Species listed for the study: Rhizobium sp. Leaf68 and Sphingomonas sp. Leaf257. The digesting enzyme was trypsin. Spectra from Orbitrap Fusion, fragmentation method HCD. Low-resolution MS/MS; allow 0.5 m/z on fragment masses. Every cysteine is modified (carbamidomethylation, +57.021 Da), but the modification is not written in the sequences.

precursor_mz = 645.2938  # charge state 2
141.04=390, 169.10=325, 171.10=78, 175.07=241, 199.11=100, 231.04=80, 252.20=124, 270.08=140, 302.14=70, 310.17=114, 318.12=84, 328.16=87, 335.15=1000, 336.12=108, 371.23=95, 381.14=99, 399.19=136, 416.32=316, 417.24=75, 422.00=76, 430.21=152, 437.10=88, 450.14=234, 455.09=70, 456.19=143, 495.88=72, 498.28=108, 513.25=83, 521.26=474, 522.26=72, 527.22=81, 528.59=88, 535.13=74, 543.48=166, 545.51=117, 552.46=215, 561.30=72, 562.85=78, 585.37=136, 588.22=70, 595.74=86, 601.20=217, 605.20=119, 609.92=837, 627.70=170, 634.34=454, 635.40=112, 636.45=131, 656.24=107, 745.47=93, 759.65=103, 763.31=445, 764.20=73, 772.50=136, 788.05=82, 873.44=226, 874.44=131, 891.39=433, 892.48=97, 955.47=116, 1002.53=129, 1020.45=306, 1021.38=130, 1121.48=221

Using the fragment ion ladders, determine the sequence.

The precursor appears at m/z 645.2938 with charge 2+; its neutral mass is 1288.573 Da.

Here is the y series, read from the C-terminus and starting from water plus a proton (19.018):
y1 175.07: +156.05 = R
y2 335.15: +160.08 = C(+57.02)
y3 450.14: +114.99 = D
y4 521.26: +71.12 = A
y5 634.34: +113.08 = L/I
y6 763.31: +128.97 = E
y7 891.39: +128.08 = K/Q
y8 1020.45: +129.06 = E
y9 1121.48: +101.03 = T
Mass difference, last y ion to MH+: 168.10 = a gap, perhaps A + P

b ions, from the N-terminus, starting at a proton (1.007):
b2 169.10: +168.09 = a gap, perhaps A + P
b3 270.08: +100.98 = T
b4 399.19: +129.11 = E
b5 527.22: +128.03 = K/Q
b6 656.24: +129.02 = E
b 955.47: +299.23 = a gap, perhaps L/I + W
From the last b ion up to MH+ less water: 316.10 = a gap, perhaps C(+57.02) + R

From these steps alone: (168.09 Da)TE(K/Q)ELADCR. Mass does not tell L from I, so L stands for either.

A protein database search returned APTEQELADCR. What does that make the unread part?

168.09 = AP (calculated 168.090)
Whole peptide: calculated 1288.572 Da, measured 1288.573.

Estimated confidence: confident, 99%
Fragment annotation:
a2+: 141.04
b2+: 169.10
y1+: 175.07
b3-H2O+: 252.20
b3+: 270.08
y2-NH3+ or y5++: 318.12
y2+: 335.15
a4+: 371.23
b4-H2O+: 381.14
b4+: 399.19
y3+: 450.14
y4+: 521.26
y4+ 13C: 522.26
b5+: 527.22
y9++: 561.30
y10++: 609.92
y5+: 634.34
y5+ 13C: 635.40
precursor-H2O++: 636.45
b6+: 656.24
y6+: 763.31
y6+ 13C: 764.20
y7+: 891.39
y7+ 13C: 892.48
b9+: 955.47
y8+: 1020.45
y8+ 13C: 1021.38
y9+: 1121.48